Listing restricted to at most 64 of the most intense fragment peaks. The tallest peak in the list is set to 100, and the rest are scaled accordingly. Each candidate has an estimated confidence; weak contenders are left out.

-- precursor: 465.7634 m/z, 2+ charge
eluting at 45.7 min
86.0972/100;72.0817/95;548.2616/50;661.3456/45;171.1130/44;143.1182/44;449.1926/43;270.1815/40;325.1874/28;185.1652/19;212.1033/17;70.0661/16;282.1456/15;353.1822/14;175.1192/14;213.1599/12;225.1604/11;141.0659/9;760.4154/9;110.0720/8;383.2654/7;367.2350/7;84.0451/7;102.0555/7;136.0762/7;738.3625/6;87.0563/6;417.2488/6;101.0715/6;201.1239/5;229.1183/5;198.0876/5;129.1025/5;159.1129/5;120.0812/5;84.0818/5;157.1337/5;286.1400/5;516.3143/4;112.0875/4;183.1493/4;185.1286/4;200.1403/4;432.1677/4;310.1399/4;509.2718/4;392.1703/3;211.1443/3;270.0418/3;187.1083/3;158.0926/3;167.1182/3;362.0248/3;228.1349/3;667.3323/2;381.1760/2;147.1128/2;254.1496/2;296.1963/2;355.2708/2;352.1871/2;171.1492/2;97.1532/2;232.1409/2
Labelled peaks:
m/z 175.1192: y1 +R
m/z 232.1409: y2 +G
m/z 392.1703: y3 +C[Carbamidomethyl]
m/z 449.1926: y4 +G
m/z 548.2616: y5 +V
m/z 661.3456: y6 +L
m/z 760.4154: y7 +V
m/z 171.1130: b2 +GL
m/z 270.1815: b3 +V
m/z 383.2654: b4 +L
m/z 158.0926: y1-NH3
m/z 432.1677: y4-NH3
m/z 143.1182: a2
m/z 355.2708: a4
m/z 185.1652: LV-CO internal
m/z 213.1599: LV internal
m/z 72.0817: Imm-V
m/z 86.0972: Imm-L/I
m/z 112.0875: Imm-R-NH3
Ranked matches:
  GLVLVGC[Carbamidomethyl]GR: 99%
Mods: carbamidomethylation on C7 | Elemental formula: C39H71N13O11S | Calculated monoisotopic mass: 929.5117 Da | Precursor mass error: +0.6 ppm | Intensity explained: 67% | Cleavages seen: 7 of 8 | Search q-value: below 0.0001 | From protein: Pyrroline-5-carboxylate reductase (proC, A0A533I9X5) | Position in protein: 10-18 | Protein's organism: Paracoccus denitrificans | Stretches of unproven order: G1-L2

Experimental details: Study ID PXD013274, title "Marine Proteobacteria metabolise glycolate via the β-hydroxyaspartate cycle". The origin of the sample is Paracoccus denitrificans PD1222. Protease: trypsin. Spectrometer: Q Exactive.